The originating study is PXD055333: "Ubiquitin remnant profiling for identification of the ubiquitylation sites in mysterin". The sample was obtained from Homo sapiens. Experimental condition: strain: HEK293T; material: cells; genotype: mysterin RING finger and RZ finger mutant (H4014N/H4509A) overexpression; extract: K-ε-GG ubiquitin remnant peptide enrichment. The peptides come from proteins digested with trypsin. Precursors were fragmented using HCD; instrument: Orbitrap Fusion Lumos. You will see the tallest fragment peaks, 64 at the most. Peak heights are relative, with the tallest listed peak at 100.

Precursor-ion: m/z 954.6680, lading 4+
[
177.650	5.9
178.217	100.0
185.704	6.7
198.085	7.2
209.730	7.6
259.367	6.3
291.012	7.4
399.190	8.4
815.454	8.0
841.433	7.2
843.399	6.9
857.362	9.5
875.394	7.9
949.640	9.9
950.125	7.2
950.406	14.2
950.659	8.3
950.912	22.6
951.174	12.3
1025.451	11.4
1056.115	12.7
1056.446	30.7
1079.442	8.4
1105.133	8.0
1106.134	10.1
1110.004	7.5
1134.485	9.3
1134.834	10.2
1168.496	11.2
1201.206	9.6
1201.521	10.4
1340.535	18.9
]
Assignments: 950.41 (y6), 1079.44 (y7), 1340.54 (y10), 1056.12 (y26^3+), 1105.13 (y27^3+), 198.09 (b2-18), 399.19 (b4-17), 875.39 (b16-18^2+), 1056.45 (y26^3+ 13C)
ID: QSVTSFPDADAFHHQVHDDDLLSSSEEEC[+57.0215]K[+114.0429]DR
Est. probability: 0.60
Observed mass: 3814.643 Da